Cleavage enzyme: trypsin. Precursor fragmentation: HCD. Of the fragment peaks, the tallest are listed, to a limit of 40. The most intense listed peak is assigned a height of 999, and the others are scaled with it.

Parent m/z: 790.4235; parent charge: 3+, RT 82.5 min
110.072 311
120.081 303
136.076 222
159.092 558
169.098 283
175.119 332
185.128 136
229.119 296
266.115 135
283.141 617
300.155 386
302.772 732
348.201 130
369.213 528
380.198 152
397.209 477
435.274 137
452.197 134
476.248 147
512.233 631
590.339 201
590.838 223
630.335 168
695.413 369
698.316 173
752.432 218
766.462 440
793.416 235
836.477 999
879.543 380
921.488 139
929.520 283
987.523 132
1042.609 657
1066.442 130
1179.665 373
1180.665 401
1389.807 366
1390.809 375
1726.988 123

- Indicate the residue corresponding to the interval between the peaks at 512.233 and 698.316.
  Here the gap is 186.083, a match for tryptophan (W) with its residue mass of 186.079.

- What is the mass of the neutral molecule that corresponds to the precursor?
  2368.249 Da [(m/z − 1.00728) × 3].

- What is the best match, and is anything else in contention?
  [Gln->pyro-Glu]-QTALDWPANPLHYIAFLFLR
Reliability: 99%
Not ruled out: none

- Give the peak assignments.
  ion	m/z
imm H	110.072
imm F	120.081
imm Y	136.076
imm W	159.092
PA internal	169.098
y1	175.119
AL internal	185.128
LD internal	229.119
b3-H2O	266.115
PAN internal	283.141
ALD internal	300.155
a4	369.213
b4	397.209
y3	435.274
b5	512.233
y9^2	590.339
y9^2 13C	590.838
PANPLH internal	630.335
y5	695.413
b6	698.316
y12^2	752.432
y6	766.462
y14^2	836.477
y7	879.543
y15^2	929.520
y8	1042.609
y9	1179.665
y9 13C	1180.665
y11	1389.807
y11 13C	1390.809

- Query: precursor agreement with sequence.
  Taking 790.4196 as the calculated m/z, the error equals +5.0 ppm.